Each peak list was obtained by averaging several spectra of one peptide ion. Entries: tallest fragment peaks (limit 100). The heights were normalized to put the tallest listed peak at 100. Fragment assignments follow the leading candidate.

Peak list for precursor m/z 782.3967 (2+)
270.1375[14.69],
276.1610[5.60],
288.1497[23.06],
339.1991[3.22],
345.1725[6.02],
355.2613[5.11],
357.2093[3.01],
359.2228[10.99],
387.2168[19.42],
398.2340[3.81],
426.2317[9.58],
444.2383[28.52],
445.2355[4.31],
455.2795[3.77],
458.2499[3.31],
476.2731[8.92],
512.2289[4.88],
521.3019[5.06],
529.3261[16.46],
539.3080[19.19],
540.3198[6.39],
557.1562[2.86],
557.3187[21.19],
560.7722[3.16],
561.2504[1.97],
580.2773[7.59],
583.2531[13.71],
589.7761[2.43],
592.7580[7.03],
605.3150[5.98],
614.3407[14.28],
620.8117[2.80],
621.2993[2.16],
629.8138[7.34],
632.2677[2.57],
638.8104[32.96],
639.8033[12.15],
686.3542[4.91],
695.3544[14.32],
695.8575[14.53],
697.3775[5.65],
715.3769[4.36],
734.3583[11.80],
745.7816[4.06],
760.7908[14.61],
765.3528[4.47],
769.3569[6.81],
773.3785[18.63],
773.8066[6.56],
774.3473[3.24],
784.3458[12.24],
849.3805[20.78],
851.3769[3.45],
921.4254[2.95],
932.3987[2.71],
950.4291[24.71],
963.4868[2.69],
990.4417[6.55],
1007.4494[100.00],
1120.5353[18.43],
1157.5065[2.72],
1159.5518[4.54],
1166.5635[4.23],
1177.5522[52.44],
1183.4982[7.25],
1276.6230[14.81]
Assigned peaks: 276.1610 y2; 476.2731 y4; 605.3150 y5; 734.3583 y6; 849.3805 y7; 950.4291 y8; 1007.4494 y9; 1120.5353 y10; 560.7722 y10^2+; 1177.5522 y11; 1276.6230 y12; 638.8104 y12^2+; 695.3544 y13^2+; 288.1497 b3; 387.2168 b4; 444.2383 b5; 557.3187 b6; 614.3407 b7; 715.3769 b8; 1159.5518 y11-H2O; 580.2773 y11-H2O^2+; 629.8138 y12-H2O^2+; 686.3542 y13-H2O^2+; 270.1375 b3-H2O; 426.2317 b5-H2O; 539.3080 b6-H2O; 697.3775 b8-H2O; 1157.5065 b12-H2O; 359.2228 a4; 529.3261 a6; 773.3785 precursor-H2O^2+; 357.2093 internal SIVG; 445.2355 b5 13C; 540.3198 b6-H2O 13C; 695.8575 y13^2+ 13C
Proposed peptides: {"SSIVGLGTDEESLTR": "very high, 99%"}
Modified residues: none
Calculated monoisotopic mass: 1562.7788 Da
Share of listed intensity explained: 78%
Bonds covered: 11 of 14
Residues whose order the peaks leave open: S12-L13, T14-R15

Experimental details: Organism(s): Zea mays. Dissociation method: CID.